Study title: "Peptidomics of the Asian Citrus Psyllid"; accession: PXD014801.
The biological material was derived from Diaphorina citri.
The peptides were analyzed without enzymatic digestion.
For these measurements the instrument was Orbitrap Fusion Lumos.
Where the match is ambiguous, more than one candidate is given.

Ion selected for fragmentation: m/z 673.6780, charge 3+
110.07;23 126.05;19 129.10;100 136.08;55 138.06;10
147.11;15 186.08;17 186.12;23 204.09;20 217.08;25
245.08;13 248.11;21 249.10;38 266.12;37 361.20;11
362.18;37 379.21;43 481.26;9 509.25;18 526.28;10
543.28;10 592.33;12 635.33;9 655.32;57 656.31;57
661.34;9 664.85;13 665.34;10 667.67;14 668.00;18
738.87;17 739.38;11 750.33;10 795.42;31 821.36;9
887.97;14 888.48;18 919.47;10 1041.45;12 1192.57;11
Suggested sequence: DEGKLGVKSGEGFYNYKK
Conf.: strong
Also possible: none found
Modified residues: none | Formula: C91H139N23O29 | Theoretical neutral mass: 2018.0109 Da | Intensity explained: 40% | Cleavages seen: 7 of 17 | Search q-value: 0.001 | Observed mass: 2018.012 Da
Peak identities:
| m/z | ion |
|---|---|
| 129.10 | y(1)-H2O |
| 136.08 | imm Y |
| 147.11 | y(1) |
| 217.08 | a(2) |
| 245.08 | b(2) |
| 543.28 | b(5) |
| 592.33 | y(16) 3+ |
| 635.33 | y(17) 3+ |
| 667.67 | parent-H2O 3+ |
| 668.00 | parent-NH3 3+ |
| 738.87 | y(13) 2+ |
| 795.42 | y(14) 2+ |
| 887.97 | y(16) 2+ |
| 919.47 | y(7) |
| 1192.57 | y(10) |